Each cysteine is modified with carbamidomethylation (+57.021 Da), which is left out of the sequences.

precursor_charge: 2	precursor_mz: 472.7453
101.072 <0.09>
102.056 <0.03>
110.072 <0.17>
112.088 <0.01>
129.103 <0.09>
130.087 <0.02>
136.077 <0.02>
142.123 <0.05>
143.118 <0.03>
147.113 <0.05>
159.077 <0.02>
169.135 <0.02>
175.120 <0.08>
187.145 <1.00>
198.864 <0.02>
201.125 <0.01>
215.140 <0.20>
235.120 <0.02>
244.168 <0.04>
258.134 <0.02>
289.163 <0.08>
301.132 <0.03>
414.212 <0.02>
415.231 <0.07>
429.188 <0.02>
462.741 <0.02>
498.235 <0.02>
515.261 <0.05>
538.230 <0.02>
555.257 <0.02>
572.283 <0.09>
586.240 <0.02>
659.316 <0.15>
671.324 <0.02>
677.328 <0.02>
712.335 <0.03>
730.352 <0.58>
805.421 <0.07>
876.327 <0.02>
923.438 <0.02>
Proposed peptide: TIASGPENR, 0.99
Molecular formula: C38H65N13O15
Monoisotopic mass: 943.4723 Da
Mass error: +4.0 ppm
Matched intensity: 71%
Cleavages seen: 6 of 8
Species: Candida albicans
Labelled peaks:
102.056 → imm. E
112.088 → imm. R-NH3
159.077 → AS internal
175.120 → y1
187.145 → a2
215.140 → b2
258.134 → y4²⁺
289.163 → y2
498.235 → y4-NH3
515.261 → y4
555.257 → y5-NH3
572.283 → y5
659.316 → y6
712.335 → y7-H2O
730.352 → y7

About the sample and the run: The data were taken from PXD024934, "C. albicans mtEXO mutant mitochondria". The sample was prepared from Candida albicans. Sample conditions: material: isolated mitochondria; extract: FASP trypsin digest. Digest: trypsin. Fragmentation: HCD; instrument: LTQ Orbitrap Elite.